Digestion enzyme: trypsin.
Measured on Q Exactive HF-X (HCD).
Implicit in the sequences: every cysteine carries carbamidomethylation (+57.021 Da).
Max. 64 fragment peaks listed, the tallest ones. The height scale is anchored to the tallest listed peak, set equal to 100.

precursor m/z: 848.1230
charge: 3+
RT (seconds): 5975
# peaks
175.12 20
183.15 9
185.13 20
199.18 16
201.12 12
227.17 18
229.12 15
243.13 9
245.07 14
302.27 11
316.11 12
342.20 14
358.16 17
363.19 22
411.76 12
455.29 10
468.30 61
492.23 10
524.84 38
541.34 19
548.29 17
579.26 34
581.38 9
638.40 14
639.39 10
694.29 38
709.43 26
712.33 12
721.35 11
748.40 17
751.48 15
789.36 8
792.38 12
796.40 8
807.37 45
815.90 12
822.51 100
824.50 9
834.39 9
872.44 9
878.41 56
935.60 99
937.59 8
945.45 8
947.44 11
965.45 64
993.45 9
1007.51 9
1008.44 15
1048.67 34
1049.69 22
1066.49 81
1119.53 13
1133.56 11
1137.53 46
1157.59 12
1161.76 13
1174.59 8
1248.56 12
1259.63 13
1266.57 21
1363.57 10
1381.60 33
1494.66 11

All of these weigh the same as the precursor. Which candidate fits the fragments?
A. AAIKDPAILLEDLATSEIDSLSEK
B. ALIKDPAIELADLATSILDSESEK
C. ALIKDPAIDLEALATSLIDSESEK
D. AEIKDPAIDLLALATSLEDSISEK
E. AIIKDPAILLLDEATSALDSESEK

E, i.e. AIIKDPAILLLDEATSALDSESEK. Matching b and y ions: 1 for A, 12 for B, 11 for C, 2 for D and 24 for E.

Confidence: 99%
Assigned peaks: {"185.13": "b2+", "199.18": "internal-II-CO", "201.12": "internal-LD-CO", "227.17": "internal-II", "229.12": "internal-LD", "245.07": "internal-DE", "316.11": "internal-DEA", "342.20": "internal-LLD", "358.16": "internal-LDE", "363.19": "y3+", "411.76": "b8++", "455.29": "internal-LLLD", "468.30": "b9++", "492.23": "y4+", "524.84": "b10++", "541.34": "b5+", "579.26": "y5+", "581.38": "b11++", "638.40": "b6+", "694.29": "y6+", "709.43": "b7+", "789.36": "y7-H2O+", "807.37": "y7+", "822.51": "b8+", "878.41": "y8+", "935.60": "b9+", "947.44": "y9-H2O+", "965.45": "y9+", "1048.67": "b10+", "1066.49": "y10+", "1119.53": "y11-H2O+", "1137.53": "y11+", "1161.76": "b11+", "1248.56": "y12-H2O+", "1266.57": "y12+", "1363.57": "y13-H2O+", "1381.60": "y13+", "1494.66": "y14+"}